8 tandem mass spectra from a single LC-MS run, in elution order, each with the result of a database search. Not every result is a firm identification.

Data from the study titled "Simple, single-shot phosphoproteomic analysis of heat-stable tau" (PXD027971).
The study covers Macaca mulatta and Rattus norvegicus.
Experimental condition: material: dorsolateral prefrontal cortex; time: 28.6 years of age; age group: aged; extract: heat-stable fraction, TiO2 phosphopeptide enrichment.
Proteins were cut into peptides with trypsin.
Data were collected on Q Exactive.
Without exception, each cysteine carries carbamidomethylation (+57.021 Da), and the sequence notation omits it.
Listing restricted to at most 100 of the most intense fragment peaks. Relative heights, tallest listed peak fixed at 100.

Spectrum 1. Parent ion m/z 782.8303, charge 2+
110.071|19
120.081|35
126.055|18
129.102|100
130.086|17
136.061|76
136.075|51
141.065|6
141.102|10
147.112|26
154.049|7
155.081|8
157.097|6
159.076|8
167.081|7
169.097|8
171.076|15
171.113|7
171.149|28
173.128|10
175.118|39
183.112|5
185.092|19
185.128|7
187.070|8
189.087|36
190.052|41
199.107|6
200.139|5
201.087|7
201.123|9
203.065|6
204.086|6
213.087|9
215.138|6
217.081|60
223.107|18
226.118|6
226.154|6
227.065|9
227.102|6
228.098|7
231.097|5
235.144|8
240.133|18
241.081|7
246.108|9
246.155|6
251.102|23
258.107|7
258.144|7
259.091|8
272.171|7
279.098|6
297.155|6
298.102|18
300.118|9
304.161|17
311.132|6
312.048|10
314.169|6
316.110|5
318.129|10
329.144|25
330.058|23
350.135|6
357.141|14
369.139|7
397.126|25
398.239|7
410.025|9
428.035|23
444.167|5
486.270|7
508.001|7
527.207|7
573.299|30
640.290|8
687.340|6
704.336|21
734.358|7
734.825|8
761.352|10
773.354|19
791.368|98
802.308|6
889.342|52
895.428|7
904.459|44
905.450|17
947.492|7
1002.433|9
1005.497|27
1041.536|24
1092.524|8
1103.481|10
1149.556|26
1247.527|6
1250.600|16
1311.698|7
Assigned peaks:
y1+ +R	175.118
y2+ +E	304.161
y6+	802.308
y7+ +S	889.342
y8+ +I	1002.433
y9+ +T	1103.481
y11+ +GS	1247.527
b2+ +SE	217.081
b3+ +T	318.129
y4-H3PO4+	486.270
y5-H3PO4+	573.299
y6-H3PO4+	704.336
y7-H3PO4+	791.368
y8-H3PO4+	904.459
y9-H3PO4+	1005.497
y10-H3PO4+	1092.524
y11-H3PO4+	1149.556
y12-H3PO4+	1250.600
b3-H2O+	300.118
b4-H2O+	357.141
b5-H2O+	444.167
a2+	189.087
internal-TGS-H2O	228.098
internal-TGS	246.108
Best candidate: SETGSTISMSS(ph)LER (0.80); or SETGSTISMS(ph)SLER (0.15)
The peaks do not settle the modification site.
Precursor neutral mass: 1563.646 Da

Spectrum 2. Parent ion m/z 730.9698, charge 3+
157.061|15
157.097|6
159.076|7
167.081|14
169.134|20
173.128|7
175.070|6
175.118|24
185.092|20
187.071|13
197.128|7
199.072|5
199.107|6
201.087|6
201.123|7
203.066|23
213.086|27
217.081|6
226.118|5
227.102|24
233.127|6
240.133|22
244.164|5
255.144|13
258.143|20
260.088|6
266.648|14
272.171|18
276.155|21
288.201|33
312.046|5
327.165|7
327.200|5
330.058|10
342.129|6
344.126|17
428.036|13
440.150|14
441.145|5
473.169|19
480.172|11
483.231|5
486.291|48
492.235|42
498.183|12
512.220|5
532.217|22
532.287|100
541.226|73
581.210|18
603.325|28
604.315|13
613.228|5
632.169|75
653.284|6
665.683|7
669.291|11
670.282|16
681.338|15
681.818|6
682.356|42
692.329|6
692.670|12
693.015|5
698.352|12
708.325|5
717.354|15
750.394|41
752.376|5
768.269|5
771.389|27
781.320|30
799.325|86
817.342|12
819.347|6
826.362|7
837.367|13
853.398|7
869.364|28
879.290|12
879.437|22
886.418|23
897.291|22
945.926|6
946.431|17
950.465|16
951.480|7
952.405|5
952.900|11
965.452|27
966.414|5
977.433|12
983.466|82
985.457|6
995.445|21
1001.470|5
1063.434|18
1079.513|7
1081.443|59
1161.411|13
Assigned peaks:
y1+ +R	175.118
y2+ +P	272.171
y4+ +PY	532.287
y4++	266.648
y5+ +A	603.325
y6+ +F	750.394
y7+ +E	879.437
y8+ +A	950.465
y9+ +E	1079.513
y10++ +K	604.315
y12++ +PE	717.354
y16++	966.414
b2+ +SD	203.066
b3+ +G	260.088
y2-NH3+	255.144
y17-H3PO4++	945.926
b15-H3PO4++	781.320
a2+	175.070
Best candidate: SDGESDS(ph)PEKEAEFAPYPR (0.75); or SDGES(ph)DSPEKEAEFAPYPR (0.25)
The peaks do not settle the modification site.
Precursor neutral mass: 2189.888 Da

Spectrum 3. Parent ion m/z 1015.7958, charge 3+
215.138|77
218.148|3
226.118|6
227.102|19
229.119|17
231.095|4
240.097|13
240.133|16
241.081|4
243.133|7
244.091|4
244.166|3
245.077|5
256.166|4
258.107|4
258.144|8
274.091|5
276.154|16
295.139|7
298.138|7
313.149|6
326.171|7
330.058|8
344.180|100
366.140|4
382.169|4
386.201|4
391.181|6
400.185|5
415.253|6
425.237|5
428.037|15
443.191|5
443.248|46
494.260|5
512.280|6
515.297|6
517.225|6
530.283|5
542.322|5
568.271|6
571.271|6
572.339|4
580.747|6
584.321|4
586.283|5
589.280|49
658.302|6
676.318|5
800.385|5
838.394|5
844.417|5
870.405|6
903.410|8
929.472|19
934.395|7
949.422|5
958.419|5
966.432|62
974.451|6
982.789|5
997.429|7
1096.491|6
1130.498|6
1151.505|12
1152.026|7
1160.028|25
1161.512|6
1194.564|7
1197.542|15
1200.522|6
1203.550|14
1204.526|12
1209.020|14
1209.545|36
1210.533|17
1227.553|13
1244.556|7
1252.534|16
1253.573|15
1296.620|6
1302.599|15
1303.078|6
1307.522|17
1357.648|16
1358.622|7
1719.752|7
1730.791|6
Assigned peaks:
y2+ +EK	276.154
y3+ +D	391.181
y5+ +PT	589.280
y10+	1307.522
y22++	1209.020
y23++ +S	1252.534
b2+ +TL	215.138
b3+ +E	344.180
b4+ +V	443.248
b5+ +V	542.322
y2-H2O+	258.144
y5-H2O+	571.271
y6-H3PO4+	658.302
y8-H3PO4+	949.422
y10-H3PO4+	1209.545
y16-H3PO4+	1719.752
y22-H3PO4++	1160.028
y23-H3PO4++	1203.550
y25-H3PO4++	1302.599
b3-H2O+	326.171
b4-H2O+	425.237
a4+	415.253
internal-EV	229.119
internal-LE	243.133
internal-DE	245.077
internal-PSQ-H2O	295.139
internal-PSQ	313.149
Best candidate: TLEVVSPSQSVTGSAGHTPYYQS(ph)PTDEK (0.65); or TLEVVSPSQSVTGSAGHT(ph)PYYQSPTDEK (0.10); or TLEVVSPSQSVTGS(ph)AGHTPYYQSPTDEK (0.05); or anything else (0.20)
The peaks do not settle the modification site.
Precursor neutral mass: 3044.366 Da

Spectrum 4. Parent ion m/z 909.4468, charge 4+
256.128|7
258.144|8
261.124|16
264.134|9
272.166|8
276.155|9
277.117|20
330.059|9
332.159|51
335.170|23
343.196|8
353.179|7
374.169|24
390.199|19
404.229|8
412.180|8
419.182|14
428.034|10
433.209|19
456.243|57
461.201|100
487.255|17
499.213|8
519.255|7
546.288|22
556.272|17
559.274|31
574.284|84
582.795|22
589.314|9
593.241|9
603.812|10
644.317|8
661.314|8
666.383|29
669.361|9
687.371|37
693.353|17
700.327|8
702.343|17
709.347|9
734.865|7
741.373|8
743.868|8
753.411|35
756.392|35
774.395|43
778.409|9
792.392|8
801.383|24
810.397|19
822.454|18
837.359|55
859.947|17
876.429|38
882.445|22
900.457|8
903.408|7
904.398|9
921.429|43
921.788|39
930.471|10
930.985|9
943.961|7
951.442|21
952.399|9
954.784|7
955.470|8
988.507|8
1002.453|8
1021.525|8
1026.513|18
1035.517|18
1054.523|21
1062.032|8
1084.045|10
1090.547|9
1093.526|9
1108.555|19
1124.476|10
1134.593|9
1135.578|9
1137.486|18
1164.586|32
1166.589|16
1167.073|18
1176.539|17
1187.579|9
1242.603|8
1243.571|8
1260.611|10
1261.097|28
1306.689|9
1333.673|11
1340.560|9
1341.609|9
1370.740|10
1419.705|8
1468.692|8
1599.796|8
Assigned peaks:
y4+	456.243
y6+ +PI	666.383
y7+ +S	753.411
y8+ +E	882.445
y11+ +PGQ	1164.586
y11++	582.795
y14+ +PSA	1419.705
y18++	930.471
y22++	1166.589
y23+++ +P	810.397
b3+ +SPF	332.159
b4+ +E	461.201
b5+ +I	574.284
b6+ +I	687.371
b7+ +S	774.395
y26-H3PO4++	1333.673
b5-H2O+	556.272
b6-H2O+	669.361
b7-H2O+	756.392
b10-H2O+	1021.525
b11-H3PO4+	1108.555
a4+	433.209
a5+	546.288
internal-PSA	256.128
internal-SPPA	353.179
internal-PFE	374.169
internal-FEI	390.199
internal-PGQE	412.180
internal-PFEI	487.255
internal-PGQES	499.213
Best candidate: SPFEIISPPAS(ph)PPEM(ox)VGQRVPSAPGQESPIPDPK (0.85); or anything else (0.15)
Modifications: phosphorylation on S11 and oxidation on M15 | Mass error: +4.3 ppm | Share of listed intensity explained: 46% | Precursor neutral mass: 3633.758 Da

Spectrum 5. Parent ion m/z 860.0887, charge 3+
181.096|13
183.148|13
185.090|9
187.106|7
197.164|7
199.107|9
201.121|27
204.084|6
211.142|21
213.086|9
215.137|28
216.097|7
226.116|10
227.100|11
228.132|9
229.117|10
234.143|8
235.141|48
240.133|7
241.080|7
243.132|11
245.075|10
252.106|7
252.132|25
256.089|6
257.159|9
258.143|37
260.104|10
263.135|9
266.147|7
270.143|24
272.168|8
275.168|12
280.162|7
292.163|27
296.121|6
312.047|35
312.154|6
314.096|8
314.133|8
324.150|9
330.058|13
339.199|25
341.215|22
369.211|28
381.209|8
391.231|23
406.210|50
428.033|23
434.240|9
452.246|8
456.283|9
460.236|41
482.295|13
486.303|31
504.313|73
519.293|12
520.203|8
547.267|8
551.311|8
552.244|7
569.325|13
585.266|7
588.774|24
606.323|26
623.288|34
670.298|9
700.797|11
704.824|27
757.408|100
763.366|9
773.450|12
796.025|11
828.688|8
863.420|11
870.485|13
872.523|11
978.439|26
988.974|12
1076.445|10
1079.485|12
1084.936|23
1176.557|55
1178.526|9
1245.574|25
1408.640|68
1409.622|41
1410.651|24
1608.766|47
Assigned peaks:
y2+ +QK	275.168
y3+ +M	406.210
y4+ +I	519.293
y5+ +S	606.323
y7+ +EQ	863.420
y8+ +D	978.439
y9+ +T	1079.485
y10+ +P	1176.557
y10++	588.774
b2+ +VY	263.135
b3+ +K	391.231
b4+ +L	504.313
b7+ +PTA	773.450
b8+ +V	872.523
y2-H2O+	257.159
y2-NH3+	258.143
y11-H3PO4+	1245.574
y11-H3PO4++	623.288
y12-H3PO4+	1408.640
y12-H3PO4++	704.824
y14-H3PO4+	1608.766
y18-H3PO4++	988.974
b4-H2O+	486.303
a2+	235.141
internal-PT-H2O	181.096
internal-LP-CO	183.148
internal-VS	187.106
internal-PT	199.107
internal-SL	201.121
internal-LP	211.142
internal-QS	216.097
internal-DE	245.075
internal-PTA-H2O	252.132
internal-MQ	260.104
internal-PTA	270.143
internal-YK	292.163
internal-PTD-H2O	296.121
internal-PTD	314.133
internal-PTAV	369.211
internal-PTAVSL	569.325
Best candidate: VYKLPTAVSLYS(ph)PTDEQSIMQK (0.98)
Modifications: phosphorylation on S12 | Mass error: +0.2 ppm | Share of listed intensity explained: 57% | Precursor neutral mass: 2577.244 Da

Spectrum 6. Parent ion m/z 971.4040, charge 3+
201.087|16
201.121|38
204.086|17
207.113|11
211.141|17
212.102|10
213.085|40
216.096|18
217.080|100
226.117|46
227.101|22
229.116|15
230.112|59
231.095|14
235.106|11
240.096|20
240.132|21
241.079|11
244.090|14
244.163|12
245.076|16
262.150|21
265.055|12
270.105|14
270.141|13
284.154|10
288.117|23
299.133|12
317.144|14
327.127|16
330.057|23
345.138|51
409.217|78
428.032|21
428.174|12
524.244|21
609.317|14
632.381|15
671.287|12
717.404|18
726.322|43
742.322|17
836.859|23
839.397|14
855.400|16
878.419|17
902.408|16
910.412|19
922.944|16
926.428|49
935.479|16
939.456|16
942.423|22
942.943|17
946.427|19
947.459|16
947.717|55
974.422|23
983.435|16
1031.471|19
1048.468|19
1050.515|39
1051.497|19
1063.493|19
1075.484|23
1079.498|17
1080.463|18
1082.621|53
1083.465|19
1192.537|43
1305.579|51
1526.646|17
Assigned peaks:
y2+ +SR	262.150
y3+ +F	409.217
y4+ +D	524.244
y5+ +M(ox)	671.287
y6+ +A	742.322
y7+ +L	855.400
y8+ +S	942.423
y9+ +H	1079.498
y11+ +PE	1305.579
y18++	1048.468
b2+ +SE	217.080
b3+ +Q	345.138
y19-NH3++	1083.465
b3-H2O+	327.127
a3+	317.144
Best candidate: SEQSS(ph)MSIEFGQESPEHSLAM(ox)DFSR (0.35); or SEQSSMS(ph)IEFGQESPEHSLAM(ox)DFSR (0.25); or SEQSSMSIEFGQES(ph)PEHSLAM(ox)DFSR (0.15); or SEQS(ph)SMSIEFGQESPEHSLAM(ox)DFSR (0.15)
The peaks do not settle the modification site.
Precursor neutral mass: 2911.190 Da

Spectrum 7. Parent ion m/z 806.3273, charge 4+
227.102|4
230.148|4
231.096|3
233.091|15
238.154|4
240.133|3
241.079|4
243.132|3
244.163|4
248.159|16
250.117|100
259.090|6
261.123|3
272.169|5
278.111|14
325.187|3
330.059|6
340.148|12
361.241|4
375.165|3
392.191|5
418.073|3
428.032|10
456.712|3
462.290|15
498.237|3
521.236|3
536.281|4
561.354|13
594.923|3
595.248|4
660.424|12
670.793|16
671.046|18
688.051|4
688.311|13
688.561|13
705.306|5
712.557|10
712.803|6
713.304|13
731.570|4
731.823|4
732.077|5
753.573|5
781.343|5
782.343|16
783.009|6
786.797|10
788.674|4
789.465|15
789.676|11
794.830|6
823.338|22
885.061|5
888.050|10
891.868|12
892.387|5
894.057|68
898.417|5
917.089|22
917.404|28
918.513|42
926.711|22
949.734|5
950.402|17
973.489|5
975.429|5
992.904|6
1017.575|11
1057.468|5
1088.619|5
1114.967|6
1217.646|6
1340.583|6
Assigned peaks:
y4+	498.237
y6++ +ER	392.191
y7++ +E	456.712
y8++ +E	521.236
b2+ +NY	278.111
b3+ +P	375.165
y12-H3PO4++	713.304
y13-H3PO4++	794.830
y14-H3PO4++	823.338
y15-H3PO4++	891.868
y17-H3PO4++	992.904
a2+	250.117
Best candidate: NYPS(ph)LELDKMAHGYGEES(ph)EEERGHER (0.90)
Modifications: phosphorylation on S4 and phosphorylation on S18 | Mass error: +0.1 ppm | Share of listed intensity explained: 24% | Precursor neutral mass: 3221.280 Da

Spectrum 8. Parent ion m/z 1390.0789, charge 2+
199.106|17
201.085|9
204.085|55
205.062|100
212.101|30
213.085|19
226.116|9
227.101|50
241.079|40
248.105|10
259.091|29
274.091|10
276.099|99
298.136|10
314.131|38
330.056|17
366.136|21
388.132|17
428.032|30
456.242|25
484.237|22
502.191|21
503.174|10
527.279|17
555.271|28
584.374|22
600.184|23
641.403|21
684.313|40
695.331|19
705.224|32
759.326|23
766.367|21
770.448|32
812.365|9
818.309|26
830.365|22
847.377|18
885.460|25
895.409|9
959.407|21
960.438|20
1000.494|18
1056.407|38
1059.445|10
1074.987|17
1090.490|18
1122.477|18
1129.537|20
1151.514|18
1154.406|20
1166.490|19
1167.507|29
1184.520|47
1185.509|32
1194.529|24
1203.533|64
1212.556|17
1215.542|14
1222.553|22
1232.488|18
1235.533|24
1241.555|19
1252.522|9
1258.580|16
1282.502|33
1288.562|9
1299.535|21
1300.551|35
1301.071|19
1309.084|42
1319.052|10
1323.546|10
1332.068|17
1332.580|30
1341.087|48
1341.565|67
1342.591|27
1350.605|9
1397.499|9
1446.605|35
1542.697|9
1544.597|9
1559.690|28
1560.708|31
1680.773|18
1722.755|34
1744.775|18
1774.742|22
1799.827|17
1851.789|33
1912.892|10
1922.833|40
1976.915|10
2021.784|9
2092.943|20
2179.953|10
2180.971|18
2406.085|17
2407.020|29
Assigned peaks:
y10+	1154.406
y11+ +K	1282.502
y12+ +D	1397.499
y13+ +F	1544.597
y21+	2407.020
y22++ +P	1252.522
b2+ +M(ox)G	205.062
b3+ +A	276.099
b5+ +PE	502.191
b8+ +SGL	759.326
b9+ +A	830.365
b10+ +E	959.407
b11+ +Y	1122.477
b12+ +L	1235.533
b18+	1976.915
b20++ +GD	1074.987
y7-H3PO4+	705.224
y8-H3PO4+	818.309
y10-H3PO4+	1056.407
y11-H3PO4+	1184.520
y12-H3PO4+	1299.535
y13-H3PO4+	1446.605
y14-H3PO4+	1559.690
y15-H3PO4+	1722.755
y16-H3PO4+	1851.789
y17-H3PO4+	1922.833
y19-H3PO4+	2092.943
y20-H3PO4+	2179.953
y20-H3PO4++	1090.490
y22-H3PO4+	2406.085
y22-H3PO4++	1203.533
b3-CH4SO+	212.101
b8-CH4SO+	695.331
b9-CH4SO+	766.367
b9-H2O+	812.365
b10-CH4SO+	895.409
b16-H2O+	1744.775
b24-H3PO4++	1288.562
a3+	248.105
precursor-H3PO4++	1341.087
internal-PE-CO	199.106
internal-AE	201.085
internal-GAP	226.116
internal-PE	227.101
internal-APE	298.136
internal-PES	314.131
internal-PESGL	484.237
internal-PESGLA	555.271
y20-H3PO4+ 13C	2180.971
Best candidate: M(ox)GAPESGLAEYLFDKHTLGDS(ph)DNES (0.75); or M(ox)GAPESGLAEYLFDKHTLGDSDNES(ph) (0.25)
The peaks do not settle the modification site.
Precursor neutral mass: 2778.143 Da